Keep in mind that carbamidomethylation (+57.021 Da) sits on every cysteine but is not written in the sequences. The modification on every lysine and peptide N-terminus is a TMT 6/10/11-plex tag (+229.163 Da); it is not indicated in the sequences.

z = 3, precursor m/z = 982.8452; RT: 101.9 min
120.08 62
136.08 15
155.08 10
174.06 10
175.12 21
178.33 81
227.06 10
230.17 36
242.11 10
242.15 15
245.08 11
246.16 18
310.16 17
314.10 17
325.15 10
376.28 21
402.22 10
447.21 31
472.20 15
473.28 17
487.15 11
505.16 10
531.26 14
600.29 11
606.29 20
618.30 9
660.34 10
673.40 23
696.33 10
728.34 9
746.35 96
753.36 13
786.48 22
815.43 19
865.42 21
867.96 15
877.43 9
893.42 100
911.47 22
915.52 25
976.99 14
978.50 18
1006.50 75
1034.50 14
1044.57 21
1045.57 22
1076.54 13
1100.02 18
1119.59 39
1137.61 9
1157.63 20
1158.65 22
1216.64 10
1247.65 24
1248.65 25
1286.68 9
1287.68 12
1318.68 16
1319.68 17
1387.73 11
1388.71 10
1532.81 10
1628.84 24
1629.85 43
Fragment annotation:
  175.12 y1
  246.16 y2
  473.28 y4
  673.40 y6
  786.48 y7
  915.52 y8
  1044.57 y9
  1286.68 y11
  1387.73 y12
  1628.84 y15
  402.22 b2
  531.26 b3
  618.30 b4
  746.35 b5
  893.42 b6
  1006.50 b7
  1119.59 b8
  1247.65 b9
  1318.68 b10
  600.29 b4-H2O
  728.34 b5-H2O
  865.42 a6
  155.08 PG internal
  227.06 DE-H2O internal
  242.11 PGS internal
  242.15 LQ internal
  245.08 DE internal
  472.20 PGSTE internal
  120.08 immonium F
  230.17 cleaved tag
  1045.57 y9+i
  1248.65 b9+i
  1287.68 y11+i
  1319.68 b10+i
  1629.85 y15+i
Peptide call: GDESQFLLQAPGSTELEELTVQVAR
ID confidence: near certain, 99%
Elemental formula: C125[13C]4H209N32[15N]O45; Intensity explained: 64%; Backbone bonds with an ion: 18 of 24; Taxon: Homo sapiens; Stretches of unproven order: G1-D2, P11-S13, E15-L16, T20-V21, Q22-V23

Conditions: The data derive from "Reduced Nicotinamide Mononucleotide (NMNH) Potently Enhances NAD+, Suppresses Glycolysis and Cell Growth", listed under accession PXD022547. Taxon: Homo sapiens. Sample details: material: cultured cells. Digestion protease: trypsin. Run on Orbitrap Fusion Lumos, fragmented with HCD.